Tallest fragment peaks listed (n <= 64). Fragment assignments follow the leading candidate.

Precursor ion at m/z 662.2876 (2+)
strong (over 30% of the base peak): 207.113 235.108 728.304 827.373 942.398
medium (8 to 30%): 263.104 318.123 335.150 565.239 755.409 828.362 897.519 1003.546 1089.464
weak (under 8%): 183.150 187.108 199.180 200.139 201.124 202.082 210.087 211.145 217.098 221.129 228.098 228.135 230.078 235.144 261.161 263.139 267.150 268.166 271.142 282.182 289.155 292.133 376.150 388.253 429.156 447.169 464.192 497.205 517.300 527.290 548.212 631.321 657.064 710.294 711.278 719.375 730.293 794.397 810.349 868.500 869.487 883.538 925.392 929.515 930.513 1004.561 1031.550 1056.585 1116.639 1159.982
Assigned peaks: y2 = 335.150 | y3 = 464.192 | y4 = 565.239 | y5 = 728.304 | y6 = 827.373 | y7 = 942.398 | y8 = 1089.464 | b2 = 235.108 | b4 = 497.205 | y2-NH3 = 318.123 | y3-NH3 = 447.169 | y4-NH3 = 548.212 | y5-H2O = 710.294 | y5-NH3 = 711.278 | y6-NH3 = 810.349 | b2-H2O = 217.098 | a2 = 207.113 | internal-VY-CO = 235.144 | internal-FD = 263.104 | internal-VY = 263.139
Top candidate: SFFDVYTEC[Carbamidomethyl]R
Est. probability: 0.99
Chemical formula: C59H82N14O19S
Mass error: +0.4 ppm
Explained intensity: 72%
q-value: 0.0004
Termini: one end was not made by the enzyme
Stretches of unproven order: S1-F2, C9-R10

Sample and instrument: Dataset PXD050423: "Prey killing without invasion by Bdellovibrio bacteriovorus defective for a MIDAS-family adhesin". Recorded for this sample: organism: Escherichia coli prey with Bdellovibrio bacteriovorus predator; strain: B. bacteriovorus HD100 Δbd0875 on E. coli S17-1; material: empty bdelloplasts enriched by Percoll gradient; genotype: predator deletion of bd0875 (MIDAS adhesin). Proteins were digested with trypsin. Acquisition details: instrument Q Exactive, fragmentation HCD.